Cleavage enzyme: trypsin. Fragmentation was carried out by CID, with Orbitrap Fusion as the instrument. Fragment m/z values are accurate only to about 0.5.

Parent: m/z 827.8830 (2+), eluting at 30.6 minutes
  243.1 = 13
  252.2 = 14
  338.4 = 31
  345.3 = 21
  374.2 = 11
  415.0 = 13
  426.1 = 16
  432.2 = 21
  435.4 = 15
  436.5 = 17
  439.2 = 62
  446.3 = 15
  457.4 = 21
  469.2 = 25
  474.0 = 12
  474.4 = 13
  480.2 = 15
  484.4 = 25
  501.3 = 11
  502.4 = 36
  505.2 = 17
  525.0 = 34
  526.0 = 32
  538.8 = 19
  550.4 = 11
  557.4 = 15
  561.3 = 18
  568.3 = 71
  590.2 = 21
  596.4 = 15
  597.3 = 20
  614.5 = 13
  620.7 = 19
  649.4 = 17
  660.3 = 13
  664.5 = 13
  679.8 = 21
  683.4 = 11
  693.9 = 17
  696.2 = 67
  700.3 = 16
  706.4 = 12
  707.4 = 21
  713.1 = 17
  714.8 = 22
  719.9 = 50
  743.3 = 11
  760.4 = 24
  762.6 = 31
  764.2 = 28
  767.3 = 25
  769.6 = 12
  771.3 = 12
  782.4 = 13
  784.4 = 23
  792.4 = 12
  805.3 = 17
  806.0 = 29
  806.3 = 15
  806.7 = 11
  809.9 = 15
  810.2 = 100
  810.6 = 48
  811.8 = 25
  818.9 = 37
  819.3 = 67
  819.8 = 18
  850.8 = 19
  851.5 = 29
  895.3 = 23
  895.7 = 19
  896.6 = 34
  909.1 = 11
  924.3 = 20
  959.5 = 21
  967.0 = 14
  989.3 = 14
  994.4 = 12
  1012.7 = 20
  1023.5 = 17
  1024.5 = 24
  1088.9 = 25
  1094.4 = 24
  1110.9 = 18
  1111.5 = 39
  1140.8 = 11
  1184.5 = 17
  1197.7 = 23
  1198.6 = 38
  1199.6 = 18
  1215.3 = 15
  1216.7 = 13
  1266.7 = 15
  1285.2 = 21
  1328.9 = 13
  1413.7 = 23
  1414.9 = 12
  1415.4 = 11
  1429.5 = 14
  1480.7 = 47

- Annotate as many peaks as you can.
  338.4 = y2 +YR | 439.2 = y3 +T | 568.3 = y4 +E | 696.2 = y5 +Q | 895.3 = y7 +AQ | 1023.5 = y8 +Q | 1197.7 = y10 +SS | 1413.7 = y12 +ES | 707.4 = y12(2+) | 771.3 = y13(2+) +Q | 760.4 = b7 | 959.5 = b9 +AQ | 1216.7 = b11 +QE | 1480.7 = b13 +TY | 743.3 = b7-NH3 | 819.3 = parent-H2O(2+) | 1414.9 = y12 M+1

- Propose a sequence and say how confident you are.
  LQESSSQAQQETYR, probability 0.99

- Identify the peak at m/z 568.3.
  mz=568.3; ion=y4; description=the last 4 residues (ETYR), charge 1+

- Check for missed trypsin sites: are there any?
  None were missed.

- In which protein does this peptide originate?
  Centrosomal protein POC5 (AB1Y20_019064, A0AB34JTX5), residues 154 to 167.